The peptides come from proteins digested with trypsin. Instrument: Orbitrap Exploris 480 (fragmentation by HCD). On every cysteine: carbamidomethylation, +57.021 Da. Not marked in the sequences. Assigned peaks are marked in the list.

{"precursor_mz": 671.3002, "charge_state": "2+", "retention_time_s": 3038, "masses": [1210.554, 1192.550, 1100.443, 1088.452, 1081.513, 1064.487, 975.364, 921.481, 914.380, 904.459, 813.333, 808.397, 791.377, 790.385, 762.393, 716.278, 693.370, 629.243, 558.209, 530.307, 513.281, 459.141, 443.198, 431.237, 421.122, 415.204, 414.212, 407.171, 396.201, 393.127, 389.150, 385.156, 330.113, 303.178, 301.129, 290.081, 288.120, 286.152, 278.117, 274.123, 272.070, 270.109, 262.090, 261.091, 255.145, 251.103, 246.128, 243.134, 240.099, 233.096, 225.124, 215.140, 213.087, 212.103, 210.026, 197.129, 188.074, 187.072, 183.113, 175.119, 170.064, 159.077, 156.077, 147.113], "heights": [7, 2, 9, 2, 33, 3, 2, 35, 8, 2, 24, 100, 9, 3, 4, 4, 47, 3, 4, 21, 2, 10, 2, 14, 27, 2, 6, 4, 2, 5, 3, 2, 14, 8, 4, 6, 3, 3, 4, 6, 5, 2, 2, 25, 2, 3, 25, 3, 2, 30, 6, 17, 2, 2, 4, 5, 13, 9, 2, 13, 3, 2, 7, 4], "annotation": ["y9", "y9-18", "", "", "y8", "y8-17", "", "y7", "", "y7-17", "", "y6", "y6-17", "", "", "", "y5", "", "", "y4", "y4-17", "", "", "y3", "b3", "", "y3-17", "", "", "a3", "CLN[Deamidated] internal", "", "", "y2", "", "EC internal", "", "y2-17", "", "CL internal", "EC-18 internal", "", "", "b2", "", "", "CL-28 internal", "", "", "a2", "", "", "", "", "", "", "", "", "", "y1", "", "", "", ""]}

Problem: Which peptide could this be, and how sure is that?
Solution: MECLN[Deamidated]YVQQR (0.99)

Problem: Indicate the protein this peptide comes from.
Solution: Transferrin (692564, O97158), residues 58 to 67.

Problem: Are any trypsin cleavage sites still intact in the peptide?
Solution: None were missed.

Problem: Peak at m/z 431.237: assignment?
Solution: m/z 431.237 corresponds to y3, i.e. the last 3 residues (QQR), charge 1+.